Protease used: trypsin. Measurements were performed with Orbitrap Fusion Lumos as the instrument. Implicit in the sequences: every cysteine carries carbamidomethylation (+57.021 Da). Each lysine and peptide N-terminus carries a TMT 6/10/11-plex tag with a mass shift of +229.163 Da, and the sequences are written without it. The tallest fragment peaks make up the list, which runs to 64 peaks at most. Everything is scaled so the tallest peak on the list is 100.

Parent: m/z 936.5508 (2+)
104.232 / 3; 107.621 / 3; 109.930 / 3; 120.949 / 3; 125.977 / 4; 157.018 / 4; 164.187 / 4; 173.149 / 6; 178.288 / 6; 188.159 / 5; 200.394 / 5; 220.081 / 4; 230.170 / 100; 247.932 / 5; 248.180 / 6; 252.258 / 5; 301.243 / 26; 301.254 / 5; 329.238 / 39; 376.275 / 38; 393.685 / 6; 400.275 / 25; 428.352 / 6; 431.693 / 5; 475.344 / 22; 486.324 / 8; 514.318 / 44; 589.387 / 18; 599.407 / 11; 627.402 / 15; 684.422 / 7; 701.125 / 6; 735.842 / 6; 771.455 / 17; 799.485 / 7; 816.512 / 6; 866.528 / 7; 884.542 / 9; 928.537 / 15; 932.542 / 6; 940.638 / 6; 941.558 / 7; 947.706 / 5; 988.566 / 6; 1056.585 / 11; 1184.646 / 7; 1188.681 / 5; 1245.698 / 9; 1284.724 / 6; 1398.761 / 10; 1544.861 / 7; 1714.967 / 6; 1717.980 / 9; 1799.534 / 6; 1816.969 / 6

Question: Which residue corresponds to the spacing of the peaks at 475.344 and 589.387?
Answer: A difference of 114.043 is observed; it matches asparagine (N), residue mass 114.043.

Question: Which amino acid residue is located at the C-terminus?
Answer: The residue is lysine (K).

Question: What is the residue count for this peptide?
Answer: The peptide has 14 residues.

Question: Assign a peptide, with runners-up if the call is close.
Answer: VANLGSLGDQVNVK (confident, 99%)

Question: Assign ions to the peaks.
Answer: 230.170 [intact tag], 301.243 [a1], 329.238 [b1], 376.275 [y1], 400.275 [b2], 475.344 [y2], 486.324 [a3], 514.318 [b3], 589.387 [y3], 599.407 [a4], 627.402 [b4], 684.422 [b5], 771.455 [b6], 799.485 [y5-NH3], 816.512 [y5], 866.528 [b7-H2O], 884.542 [b7], 941.558 [b8], 988.566 [y7], 1056.585 [b9], 1184.646 [b10], 1188.681 [y9], 1245.698 [y10]

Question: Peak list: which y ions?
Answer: y1, y2, y3, y5, y7, y9 and y10.

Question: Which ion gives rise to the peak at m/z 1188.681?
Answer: m/z 1188.681 is due to y9, that is, the last 9 residues (SLGDQVNVK), charge 1+.

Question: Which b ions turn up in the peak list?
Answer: b1, b2, b3, b4, b5, b6, b7, b8, b9 and b10.

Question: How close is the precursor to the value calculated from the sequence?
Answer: From the calculated m/z, 936.5514, an error of -0.6 ppm follows.